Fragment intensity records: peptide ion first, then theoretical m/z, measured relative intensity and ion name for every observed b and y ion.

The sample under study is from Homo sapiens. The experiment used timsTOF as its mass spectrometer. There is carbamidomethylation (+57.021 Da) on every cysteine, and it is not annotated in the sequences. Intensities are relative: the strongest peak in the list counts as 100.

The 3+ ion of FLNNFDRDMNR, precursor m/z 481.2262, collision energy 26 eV
346.169 14 y5^2
375.203 12 b3
403.682 15 y6^2
420.202 13 y3
477.217 9 y7^2
489.246 17 b4
534.238 28 y8^2
535.229 5 y4
591.259 100 y9^2
634.280 14 b10^2
647.802 44 y10^2

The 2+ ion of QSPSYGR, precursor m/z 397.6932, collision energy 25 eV
232.140 63 y2
395.204 31 y3
482.236 75 y4
563.246 43 b5
579.289 86 y5
666.321 100 y6

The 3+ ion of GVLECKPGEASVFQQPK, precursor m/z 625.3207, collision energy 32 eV
244.166 93 y2
270.181 49 b3
372.224 71 y3
399.224 23 b4
485.737 41 b9^2
500.283 100 y4
559.254 29 b5
594.306 23 y11^2
647.351 46 y5
658.354 45 y12^2
687.349 21 b6
738.369 65 y13^2
746.420 41 y6
784.402 21 b7
802.891 56 y14^2
833.452 36 y7
841.424 53 b8
859.433 66 y15^2
864.425 44 b16^2
904.489 71 y8
970.466 25 b9
1033.531 30 y9
1041.503 32 b10
1090.553 22 y10
1128.535 70 b11
1187.605 63 y11
1630.789 9 b15

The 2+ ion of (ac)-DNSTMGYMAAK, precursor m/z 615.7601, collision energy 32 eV
218.150 44 y2
272.088 38 b2
289.187 26 y3
359.120 36 b3
420.228 47 y4
460.167 36 b4
583.291 44 y5
640.312 100 y6
771.353 53 y7
811.293 21 b7
872.400 64 y8
959.432 23 y9
1073.475 44 y10
1084.407 47 b10

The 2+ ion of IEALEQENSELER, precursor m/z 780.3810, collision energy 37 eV
243.134 27 b2
304.162 24 y2
314.171 78 b3
417.246 58 y3
427.255 37 b4
546.288 15 y4
556.298 54 b5
633.320 38 y5
684.356 30 b6
747.363 53 y6
813.399 17 b7
876.406 100 y7
927.442 38 b8
1004.464 28 y8
1014.474 19 b9
1133.507 24 y9
1246.591 13 y10
1256.600 9 b11
1317.628 21 y11

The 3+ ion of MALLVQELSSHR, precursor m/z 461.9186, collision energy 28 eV
300.167 33 y5^2
312.178 17 y2
316.169 64 b3
399.210 26 y3
429.253 32 b4
478.251 46 y8^2
486.242 40 y4
528.321 29 b5
534.793 36 y9^2
599.326 39 y5
656.380 20 b6
728.369 100 y6
856.427 69 y7
955.496 23 y8
1068.580 37 y9

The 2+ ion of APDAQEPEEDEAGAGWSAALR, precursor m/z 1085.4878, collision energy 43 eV
359.240 27 y3
483.220 77 b5
612.262 100 b6
1088.548 64 y11
1558.713 34 y15

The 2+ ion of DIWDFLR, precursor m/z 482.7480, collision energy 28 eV
229.118 15 b2
288.203 15 y2
435.271 29 y3
530.225 17 b4
550.298 38 y4
736.378 100 y5